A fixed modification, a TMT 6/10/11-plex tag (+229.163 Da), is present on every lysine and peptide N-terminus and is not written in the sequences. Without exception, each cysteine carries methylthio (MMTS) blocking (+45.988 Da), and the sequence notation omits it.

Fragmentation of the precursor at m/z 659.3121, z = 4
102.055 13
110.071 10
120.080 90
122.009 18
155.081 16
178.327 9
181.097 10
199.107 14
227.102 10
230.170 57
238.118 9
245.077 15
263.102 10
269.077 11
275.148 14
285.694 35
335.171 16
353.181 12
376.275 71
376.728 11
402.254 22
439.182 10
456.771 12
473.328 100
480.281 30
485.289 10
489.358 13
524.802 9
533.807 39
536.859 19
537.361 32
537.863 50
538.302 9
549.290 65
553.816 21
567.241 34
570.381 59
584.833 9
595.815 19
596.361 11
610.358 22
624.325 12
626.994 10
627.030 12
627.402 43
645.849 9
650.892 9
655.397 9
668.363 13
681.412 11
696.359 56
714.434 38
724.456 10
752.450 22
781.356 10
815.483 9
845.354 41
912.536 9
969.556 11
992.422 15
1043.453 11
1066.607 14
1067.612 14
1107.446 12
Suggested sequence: TAM[Oxidation]FCFDEGSSTPGPTSGPPK
Posterior probability: 99%
Precursor mass error: -0.9 ppm | Matched intensity: 66% | Bonds covered: 15 of 20 | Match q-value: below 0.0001 | Order not fixed by the main ion series: T1-A2, E8-T12
Fragment matches: imm(E) (102.055); imm(F) (120.080); internal-PG (155.081); internal-TP-H2O (181.097); internal-TP (199.107); intact tag (230.170); internal-DE (245.077); internal-FD (263.102); y3++ (285.694); internal-TPGP (353.181); y1 (376.275); b2 (402.254); y7++ (456.771); y2 (473.328); b3-CH4SO (485.289); y9-H2O++ (524.802); y9++ (533.807); b3 (549.290); y3 (570.381); y4 (627.402); a4 (668.363); b4 (696.359); y5 (714.434); b5-CH4SO (781.356); y6 (815.483); b5 (845.354); y7 (912.536); y8 (969.556); b6 (992.422); b7-CH4SO (1043.453); y9 (1066.607); y9 isotope (1067.612); b7 (1107.446)

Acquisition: This one is from Mus musculus. Sample details: strain: C57BL/6J; material: quadriceps muscle; extract: TiO2 phosphopeptide enrichment (acetyl-lysine flow-through); sex: female; mixed groups: young, aged, aged + Corylin, pooled reference. Proteins were cut into peptides with trypsin. For these measurements the instrument was Orbitrap Fusion Lumos.